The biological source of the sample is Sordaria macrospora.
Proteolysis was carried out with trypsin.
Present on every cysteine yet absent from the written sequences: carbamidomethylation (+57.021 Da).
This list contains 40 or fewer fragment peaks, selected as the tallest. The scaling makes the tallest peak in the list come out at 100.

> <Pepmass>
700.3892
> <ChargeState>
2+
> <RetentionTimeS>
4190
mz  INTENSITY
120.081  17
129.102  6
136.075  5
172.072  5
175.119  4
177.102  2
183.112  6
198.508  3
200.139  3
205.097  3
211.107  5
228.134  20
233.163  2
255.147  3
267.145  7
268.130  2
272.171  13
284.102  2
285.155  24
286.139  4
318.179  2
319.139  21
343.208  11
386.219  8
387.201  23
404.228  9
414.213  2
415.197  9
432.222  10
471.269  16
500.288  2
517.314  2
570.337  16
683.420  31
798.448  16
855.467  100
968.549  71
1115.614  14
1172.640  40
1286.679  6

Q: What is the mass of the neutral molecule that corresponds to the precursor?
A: 1398.764 Da, which is the difference m/z − 1.00728 multiplied by 2.

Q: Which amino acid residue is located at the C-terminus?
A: Arginine, R.

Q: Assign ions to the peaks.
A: 175.12: y1 | 272.17: y2 | 343.21: y3 | 471.27: y4 | 570.34: y5 | 683.42: y6 | 798.45: y7 | 855.47: y8 | 968.55: y9 | 1115.61: y10 | 1172.64: y11 | 1286.68: y12 | 228.13: b2 | 285.16: b3 | 432.22: b4 | 255.15: y2-NH3 | 211.11: b2-NH3 | 267.15: b3-H2O | 268.13: b3-NH3 | 414.21: b4-H2O | 415.20: b4-NH3 | 200.14: a2 | 404.23: a4 | 172.07: int(NG) | 177.10: int(GF-CO) | 205.10: int(GF) | 286.14: int(LGD) | 318.18: int(GFL) | 319.14: int(NGF) | 120.08: imm. F

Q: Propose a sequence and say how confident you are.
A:
  INGFLGDLVQAPR	secure

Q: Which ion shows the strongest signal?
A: The annotation at m/z 855.467 is y8, which stands for the last 8 residues (GDLVQAPR), charge 1+.